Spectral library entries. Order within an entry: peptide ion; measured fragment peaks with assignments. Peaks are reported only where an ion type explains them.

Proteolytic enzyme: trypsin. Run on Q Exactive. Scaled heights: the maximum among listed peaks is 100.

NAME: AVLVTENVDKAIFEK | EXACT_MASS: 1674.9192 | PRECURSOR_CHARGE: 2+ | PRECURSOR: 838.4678
m/z	height	Ion
120.081	18	imm(F)
129.102	37	y(1)-H2O
130.086	16	y(1)-NH3
143.118	48	a(2)
147.113	27	y(1)
171.113	100	b(2)
258.145	20	y(2)-H2O
276.155	12	y(2)
284.197	94	b(3)
296.197	9	int LVT-H2O
314.207	7	int LVT
343.197	9	int VDK
345.140	12	int TEN
355.269	6	a(4)
383.266	8	b(4)
423.224	29	y(3)
444.207	12	int VTEN
536.311	10	y(4)
607.346	16	y(5)
647.339	12	y(11)^2
735.440	21	y(6)
850.468	17	y(7)
949.529	10	y(8)
1063.579	14	y(9)
1192.622	10	y(10)
1293.669	24	y(11)
1392.733	7	y(12)
//
How sure: 99%